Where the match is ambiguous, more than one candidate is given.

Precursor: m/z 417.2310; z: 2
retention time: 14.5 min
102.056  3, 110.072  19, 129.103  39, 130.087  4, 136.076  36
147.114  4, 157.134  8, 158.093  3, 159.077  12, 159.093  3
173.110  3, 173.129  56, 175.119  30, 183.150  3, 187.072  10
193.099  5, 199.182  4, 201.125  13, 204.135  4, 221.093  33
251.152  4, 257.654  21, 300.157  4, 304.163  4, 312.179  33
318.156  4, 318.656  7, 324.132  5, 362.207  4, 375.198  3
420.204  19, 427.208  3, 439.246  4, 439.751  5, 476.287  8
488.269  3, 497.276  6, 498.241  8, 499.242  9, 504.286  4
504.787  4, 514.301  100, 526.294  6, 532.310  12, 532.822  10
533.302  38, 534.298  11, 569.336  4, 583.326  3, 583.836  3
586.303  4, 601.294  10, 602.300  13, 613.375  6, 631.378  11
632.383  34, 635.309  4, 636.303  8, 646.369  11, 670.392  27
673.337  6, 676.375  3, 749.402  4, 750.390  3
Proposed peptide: YGVPIER
Chance of being right: 0.98
Mods: none
Calculated mass: 832.4443 Da
Precursor mass error: +3.8 ppm
Order not shown by the fragments: P4-I5
Peak assignments:
102.056  3 immonium E, 110.072  19 unassigned, 129.103  39 unassigned, 130.087  4 unassigned, 136.076  36 immonium Y
147.114  4 unassigned, 157.134  8 unassigned, 158.093  3 y1-NH3, 159.077  12 unassigned, 159.093  3 unassigned
173.110  3 unassigned, 173.129  56 unassigned, 175.119  30 y1, 183.150  3 unassigned, 187.072  10 unassigned
193.099  5 a2, 199.182  4 unassigned, 201.125  13 unassigned, 204.135  4 unassigned, 221.093  33 b2
251.152  4 unassigned, 257.654  21 y4²⁺, 300.157  4 unassigned, 304.163  4 y2, 312.179  33 unassigned
318.156  4 unassigned, 318.656  7 unassigned, 324.132  5 unassigned, 362.207  4 unassigned, 375.198  3 unassigned
420.204  19 unassigned, 427.208  3 unassigned, 439.246  4 unassigned, 439.751  5 unassigned, 476.287  8 unassigned
488.269  3 unassigned, 497.276  6 y4-NH3, 498.241  8 unassigned, 499.242  9 unassigned, 504.286  4 unassigned
504.787  4 unassigned, 514.301  100 y4, 526.294  6 unassigned, 532.310  12 unassigned, 532.822  10 unassigned
533.302  38 unassigned, 534.298  11 unassigned, 569.336  4 unassigned, 583.326  3 unassigned, 583.836  3 unassigned
586.303  4 unassigned, 601.294  10 unassigned, 602.300  13 unassigned, 613.375  6 y5, 631.378  11 unassigned
632.383  34 unassigned, 635.309  4 unassigned, 636.303  8 unassigned, 646.369  11 unassigned, 670.392  27 y6
673.337  6 unassigned, 676.375  3 unassigned, 749.402  4 unassigned, 750.390  3 unassigned

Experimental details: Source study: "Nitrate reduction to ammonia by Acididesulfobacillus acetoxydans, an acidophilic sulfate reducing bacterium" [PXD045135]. The sample derives from Acididesulfobacillus acetoxydans. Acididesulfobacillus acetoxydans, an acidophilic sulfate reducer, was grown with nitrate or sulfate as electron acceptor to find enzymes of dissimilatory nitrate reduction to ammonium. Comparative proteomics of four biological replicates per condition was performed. The sample: strain: DSM 29876; material: cells; medium: anoxic basal medium with glycerol and yeast extract; time: mid-exponential phase; treatment: nitrate as electron acceptor (20 mM nitrate). The proteins had been digested by trypsin. Fragmentation was carried out by HCD, with Orbitrap Exploris 480 as the instrument.